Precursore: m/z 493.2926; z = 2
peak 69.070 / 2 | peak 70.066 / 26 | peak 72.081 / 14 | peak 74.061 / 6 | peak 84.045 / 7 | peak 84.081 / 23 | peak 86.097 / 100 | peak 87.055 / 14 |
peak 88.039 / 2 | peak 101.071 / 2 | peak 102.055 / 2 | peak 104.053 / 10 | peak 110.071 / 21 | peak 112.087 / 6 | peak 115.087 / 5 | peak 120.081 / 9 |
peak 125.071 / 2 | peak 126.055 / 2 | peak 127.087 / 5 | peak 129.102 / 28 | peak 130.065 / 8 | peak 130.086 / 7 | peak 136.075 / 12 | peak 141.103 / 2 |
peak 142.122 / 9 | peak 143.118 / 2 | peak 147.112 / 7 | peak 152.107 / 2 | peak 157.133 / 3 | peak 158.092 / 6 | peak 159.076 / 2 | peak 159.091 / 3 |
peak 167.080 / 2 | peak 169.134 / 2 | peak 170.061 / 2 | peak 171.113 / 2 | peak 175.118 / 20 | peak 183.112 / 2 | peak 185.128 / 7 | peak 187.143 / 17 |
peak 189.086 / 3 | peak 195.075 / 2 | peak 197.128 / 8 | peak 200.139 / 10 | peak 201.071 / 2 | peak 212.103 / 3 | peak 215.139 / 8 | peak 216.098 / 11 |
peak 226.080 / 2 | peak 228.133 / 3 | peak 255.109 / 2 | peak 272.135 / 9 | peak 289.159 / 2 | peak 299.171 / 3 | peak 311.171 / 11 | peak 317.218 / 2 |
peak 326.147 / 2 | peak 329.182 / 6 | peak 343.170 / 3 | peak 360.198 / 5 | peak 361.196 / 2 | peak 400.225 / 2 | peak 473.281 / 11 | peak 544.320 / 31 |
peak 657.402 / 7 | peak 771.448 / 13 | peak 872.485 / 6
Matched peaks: 175.118 -> y1 +R, 289.159 -> y2 +N, 360.198 -> y3 +A, 473.281 -> y4 +L, 544.320 -> y5 +A, 657.402 -> y6 +I, 771.448 -> y7 +N, 872.485 -> y8 +T, 215.139 -> b2 +IT, 329.182 -> b3 +N, 158.092 -> y1-NH3, 272.135 -> y2-NH3, 343.170 -> y3-NH3, 197.128 -> b2-H2O, 311.171 -> b3-H2O, 187.143 -> a2, 157.133 -> int(IA-CO), 185.128 -> int(IA), 200.139 -> int(NI-CO), 216.098 -> int(TN), 228.133 -> int(NI), 299.171 -> int(NIA), 74.061 -> imm(T), 86.097 -> imm(L/I), 87.055 -> imm(N), 112.087 -> imm(R-NH3)
Likeliest peptide: ITNIALANR
Reliability: almost certain
Mods: none
Formula: C42H76N14O13
Theoretical neutral mass: 984.5716 Da
Backbone bonds with an ion: 8 of 8
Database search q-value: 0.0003
Residues whose order the peaks leave open: none

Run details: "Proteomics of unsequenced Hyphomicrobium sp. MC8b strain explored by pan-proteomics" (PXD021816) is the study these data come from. Sample: Hyphomicrobium sp. MC8b. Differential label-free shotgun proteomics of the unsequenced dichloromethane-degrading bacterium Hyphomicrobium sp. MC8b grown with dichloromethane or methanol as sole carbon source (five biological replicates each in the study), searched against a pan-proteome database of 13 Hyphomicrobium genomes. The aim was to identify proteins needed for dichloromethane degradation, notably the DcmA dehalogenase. The sample: strain: MC8b; material: cells; medium: mineral minimal medium; time: exponential phase; genome: PRJEB40967. The peptides result from digestion with trypsin. Spectra were acquired on Q Exactive HF.